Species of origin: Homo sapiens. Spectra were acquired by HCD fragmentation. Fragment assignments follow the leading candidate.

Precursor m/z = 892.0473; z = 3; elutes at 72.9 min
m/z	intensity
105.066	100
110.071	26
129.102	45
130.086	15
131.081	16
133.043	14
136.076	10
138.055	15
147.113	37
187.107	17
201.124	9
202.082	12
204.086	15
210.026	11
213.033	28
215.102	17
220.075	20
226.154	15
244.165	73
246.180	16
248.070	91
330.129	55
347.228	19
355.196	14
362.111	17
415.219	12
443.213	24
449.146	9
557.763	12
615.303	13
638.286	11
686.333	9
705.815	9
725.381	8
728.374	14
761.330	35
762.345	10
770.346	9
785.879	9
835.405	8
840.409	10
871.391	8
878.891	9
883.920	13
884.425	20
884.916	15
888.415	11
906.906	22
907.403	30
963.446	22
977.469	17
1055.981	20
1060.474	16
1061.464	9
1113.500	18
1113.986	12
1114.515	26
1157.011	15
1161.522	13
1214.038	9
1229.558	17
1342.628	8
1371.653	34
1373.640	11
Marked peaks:
147.11 y1
244.17 y2
187.11 y3++
615.30 y5
888.42 y7
1060.47 y9
1161.52 y10
1371.65 y12
686.33 y12++
906.91 y16++
963.45 y17++
1055.98 y19++
1113.50 y20++
1157.01 y21++
1214.04 y22++
248.07 b2
362.11 b3
449.15 b4
129.10 y1-H2O
130.09 y1-NH3
226.15 y2-H2O
355.20 y3-H2O
871.39 y7-NH3
220.08 a2
202.08 internal NS
110.07 imm H
133.04 imm C(cam)
907.40 y16++ iso1
Top candidate: SC(cam)NSN(deam)GQLGSC(cam)HPLTGDC(cam)INQEPK
Estimated confidence: 98%
Calculated mass: 2673.1217 Da; Precursor error: -0.6 ppm; Explained intensity: 50%; Bonds covered: 14 of 23; Protein match: Laminin subunit alpha-3 (LAMA3, Q16787)